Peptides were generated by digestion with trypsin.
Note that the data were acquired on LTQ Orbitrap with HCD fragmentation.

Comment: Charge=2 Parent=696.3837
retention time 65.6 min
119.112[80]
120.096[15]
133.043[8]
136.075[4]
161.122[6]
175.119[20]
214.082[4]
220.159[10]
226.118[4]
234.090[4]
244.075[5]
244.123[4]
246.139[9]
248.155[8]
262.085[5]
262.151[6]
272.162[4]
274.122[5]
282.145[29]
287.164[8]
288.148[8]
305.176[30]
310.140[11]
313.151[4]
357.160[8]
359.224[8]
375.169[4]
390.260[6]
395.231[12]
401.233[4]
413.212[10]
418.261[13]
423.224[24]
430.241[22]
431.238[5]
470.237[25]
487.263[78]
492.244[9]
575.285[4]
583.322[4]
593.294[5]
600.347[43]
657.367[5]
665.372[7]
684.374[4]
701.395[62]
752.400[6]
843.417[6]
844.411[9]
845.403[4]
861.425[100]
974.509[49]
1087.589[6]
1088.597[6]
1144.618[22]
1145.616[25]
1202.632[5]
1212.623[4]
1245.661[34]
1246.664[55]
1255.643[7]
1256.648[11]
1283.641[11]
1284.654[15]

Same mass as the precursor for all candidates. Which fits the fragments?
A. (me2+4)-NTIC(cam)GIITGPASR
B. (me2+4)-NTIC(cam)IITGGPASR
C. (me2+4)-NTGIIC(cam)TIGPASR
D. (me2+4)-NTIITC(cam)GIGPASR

Final answer: C, (me2+4)-NTGIIC(cam)TIGPASR. Matched b and y ions per candidate: 8 for A, 7 for B, 14 for C and 9 for D.

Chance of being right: 0.90
Marked peaks:
mz,ion
175.119,y1
262.151,y2
430.241,y4
487.263,y5
600.347,y6
701.395,y7
861.425,y8
974.509,y9
1087.589,y10
1144.618,y11
1245.661,y12
248.155,b2
305.176,b3
418.261,b4
413.212,y4-NH3
470.237,y5-NH3
583.322,y6-NH3
684.374,y7-NH3
843.417,y8-H2O
287.164,b3-H2O
288.148,b3-NH3
401.233,b4-NH3
119.112,a1
220.159,a2
226.118,GPA internal
234.090,C(cam)T-CO internal
244.075,C(cam)T-H2O internal
262.085,C(cam)T internal
272.162,TGI internal
274.122,IC(cam) internal
313.151,GPAS internal
357.160,IC(cam)T-H2O internal
375.169,IC(cam)T internal
133.043,C(cam) immonium
1088.597,y10+i
1145.616,y11+i